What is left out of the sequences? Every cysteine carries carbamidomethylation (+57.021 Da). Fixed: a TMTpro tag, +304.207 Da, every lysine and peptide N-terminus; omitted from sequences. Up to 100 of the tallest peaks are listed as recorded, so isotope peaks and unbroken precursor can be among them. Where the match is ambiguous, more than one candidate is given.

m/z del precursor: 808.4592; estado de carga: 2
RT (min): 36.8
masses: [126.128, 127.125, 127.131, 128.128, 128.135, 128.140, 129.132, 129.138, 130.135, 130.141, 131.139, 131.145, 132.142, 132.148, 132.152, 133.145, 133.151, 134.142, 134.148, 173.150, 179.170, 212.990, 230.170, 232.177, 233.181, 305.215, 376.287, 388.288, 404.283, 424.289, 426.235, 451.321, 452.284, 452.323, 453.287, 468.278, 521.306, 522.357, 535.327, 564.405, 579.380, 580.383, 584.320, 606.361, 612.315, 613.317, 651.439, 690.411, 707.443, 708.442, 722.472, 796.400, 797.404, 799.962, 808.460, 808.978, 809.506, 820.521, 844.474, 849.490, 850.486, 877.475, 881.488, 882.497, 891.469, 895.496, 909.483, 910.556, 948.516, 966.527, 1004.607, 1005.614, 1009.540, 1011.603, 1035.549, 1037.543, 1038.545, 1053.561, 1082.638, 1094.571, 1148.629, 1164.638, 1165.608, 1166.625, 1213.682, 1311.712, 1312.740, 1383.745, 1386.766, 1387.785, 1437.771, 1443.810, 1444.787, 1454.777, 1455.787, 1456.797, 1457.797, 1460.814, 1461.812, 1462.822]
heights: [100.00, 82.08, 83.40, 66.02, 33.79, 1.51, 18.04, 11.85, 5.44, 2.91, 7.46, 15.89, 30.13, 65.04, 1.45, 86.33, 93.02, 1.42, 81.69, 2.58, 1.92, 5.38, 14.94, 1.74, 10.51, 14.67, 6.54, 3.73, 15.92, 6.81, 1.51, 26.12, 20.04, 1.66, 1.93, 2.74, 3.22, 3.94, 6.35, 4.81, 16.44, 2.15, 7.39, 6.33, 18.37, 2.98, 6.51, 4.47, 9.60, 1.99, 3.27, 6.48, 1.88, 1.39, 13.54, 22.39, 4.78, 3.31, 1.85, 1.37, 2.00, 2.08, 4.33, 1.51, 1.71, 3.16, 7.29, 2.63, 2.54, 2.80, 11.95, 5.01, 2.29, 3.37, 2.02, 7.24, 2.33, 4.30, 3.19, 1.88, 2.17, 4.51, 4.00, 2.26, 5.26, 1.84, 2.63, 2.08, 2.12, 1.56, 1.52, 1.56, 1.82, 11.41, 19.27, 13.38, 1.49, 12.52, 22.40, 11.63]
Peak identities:
* 126.128 = tag reporter
* 133.151 = tag reporter
* 133.145 = tag reporter
* 127.131 = tag reporter
* 127.125 = tag reporter
* 134.148 = tag reporter
* 128.128 = tag reporter
* 132.148 = tag reporter
* 128.135 = tag reporter
* 132.142 = tag reporter
* 451.321 = y1
* 452.284 = b1
* 612.315 = b2
* 129.132 = tag reporter
* 579.380 = y3
* 131.145 = tag reporter
* 305.215 = tag ion
* 808.460 = precursor^2
* 1004.607 = y7
* 129.138 = tag reporter
* 707.443 = y4
* 131.139 = tag reporter
* 584.320 = a2
* 909.483 = b5
* 1037.543 = b6
* 424.289 = a1
* 796.400 = b4
* 130.135 = tag reporter
* 1005.614 = y7 M+1
* 1164.638 = y8
* 690.411 = y4-17
* 881.488 = a5
* 1165.608 = b8
* 522.357 = y2
* 820.521 = y5
* 613.317 = b2 M+1
* 130.141 = tag reporter
* 1038.545 = b6 M+1
* 580.383 = y3 M+1
* 708.442 = y4 M+1
* 453.287 = b1 M+1
* 797.404 = b4 M+1
* 1094.571 = b7
* 891.469 = b5-18
* 452.323 = y1 M+1
* 426.235 = int(PSIQ)
* 882.497 = a5 M+1
* 128.140 = tag reporter
* 132.152 = tag reporter
* 134.142 = tag reporter
Possible sequences:
1. FCPSIQGAK [confident, 99%]
Modifications: only the fixed ones; Calculated monoisotopic mass: 1614.9049 Da; Mass error: -0.6 ppm; Protein's organism: Homo sapiens

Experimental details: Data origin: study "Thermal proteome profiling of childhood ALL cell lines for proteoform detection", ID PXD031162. The sample material stems from Homo sapiens. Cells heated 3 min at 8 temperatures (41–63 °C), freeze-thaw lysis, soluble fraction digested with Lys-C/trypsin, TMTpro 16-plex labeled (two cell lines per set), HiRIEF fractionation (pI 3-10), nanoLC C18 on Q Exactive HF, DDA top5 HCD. The sample: material: cells; health: childhood B cell precursor acute lymphoblastic leukemia; extract: soluble protein after heat treatment; fraction: 56. The proteins underwent trypsin digestion. These are HCD spectra acquired on Q Exactive HF.